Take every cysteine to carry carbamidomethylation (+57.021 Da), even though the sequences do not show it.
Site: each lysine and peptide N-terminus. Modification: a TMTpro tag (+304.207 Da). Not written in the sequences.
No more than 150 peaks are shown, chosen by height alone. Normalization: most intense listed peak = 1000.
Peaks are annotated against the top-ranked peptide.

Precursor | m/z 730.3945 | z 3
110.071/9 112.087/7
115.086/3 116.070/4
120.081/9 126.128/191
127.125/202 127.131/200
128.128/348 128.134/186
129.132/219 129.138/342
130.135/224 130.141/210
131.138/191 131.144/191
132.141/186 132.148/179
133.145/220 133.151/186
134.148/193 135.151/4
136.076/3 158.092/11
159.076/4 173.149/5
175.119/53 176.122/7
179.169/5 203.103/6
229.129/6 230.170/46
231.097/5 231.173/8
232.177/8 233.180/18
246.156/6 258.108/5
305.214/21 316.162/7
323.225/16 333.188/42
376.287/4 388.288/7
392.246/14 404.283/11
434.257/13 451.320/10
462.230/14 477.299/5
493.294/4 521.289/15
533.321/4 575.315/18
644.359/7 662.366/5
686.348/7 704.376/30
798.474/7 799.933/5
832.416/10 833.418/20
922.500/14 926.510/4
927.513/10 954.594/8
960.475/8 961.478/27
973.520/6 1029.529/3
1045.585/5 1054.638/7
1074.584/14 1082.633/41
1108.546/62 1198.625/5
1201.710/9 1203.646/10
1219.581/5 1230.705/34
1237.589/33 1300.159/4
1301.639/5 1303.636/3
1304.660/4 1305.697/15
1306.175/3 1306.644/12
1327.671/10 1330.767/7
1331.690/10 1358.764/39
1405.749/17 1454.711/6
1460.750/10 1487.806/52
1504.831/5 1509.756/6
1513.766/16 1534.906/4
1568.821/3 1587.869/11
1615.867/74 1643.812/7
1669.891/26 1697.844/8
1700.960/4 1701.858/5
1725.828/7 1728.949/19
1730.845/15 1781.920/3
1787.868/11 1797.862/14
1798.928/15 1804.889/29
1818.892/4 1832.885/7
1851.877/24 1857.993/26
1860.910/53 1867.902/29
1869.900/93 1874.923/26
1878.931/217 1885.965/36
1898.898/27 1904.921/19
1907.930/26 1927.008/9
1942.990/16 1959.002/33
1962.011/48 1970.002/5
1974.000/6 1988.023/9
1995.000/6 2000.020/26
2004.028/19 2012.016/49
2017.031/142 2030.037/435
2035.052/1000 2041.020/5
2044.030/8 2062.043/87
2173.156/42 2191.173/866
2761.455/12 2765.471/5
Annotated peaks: 175.119 y1, 246.156 y2, 333.188 y3, 462.230 y4, 575.315 y5, 832.416 y7, 960.475 y8, 392.246 b1, 521.289 b2, 477.299 b3^2, 1082.633 b4, 158.092 y1-NH3, 229.129 y2-NH3, 316.162 y3-NH3, 686.348 y6-NH3, 1927.008 b11-NH3, 493.294 a2, 1054.638 a4, 112.087 Imm-R-NH3, 120.081 Imm-F, 305.214 intact tag, 126.128 tag reporter, 127.125 tag reporter, 127.131 tag reporter, 128.128 tag reporter, 128.134 tag reporter, 129.132 tag reporter, 129.138 tag reporter, 130.135 tag reporter, 130.141 tag reporter, 131.138 tag reporter, 131.144 tag reporter, 132.141 tag reporter, 132.148 tag reporter, 133.145 tag reporter, 133.151 tag reporter, 134.148 tag reporter, 135.151 tag reporter, 176.122 y1+i
Peptide: SEKEFQEQLESAR
ID confidence: 0.90
Error: -0.2 ppm
Share of listed intensity explained: 46%
Backbone bonds with an ion: 11 of 12
Taxon: Rattus norvegicus
Precursor neutral mass: 2188.162 Da

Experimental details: The specimen is from Rattus norvegicus. The protease here was trypsin. Instrument = Q Exactive HF.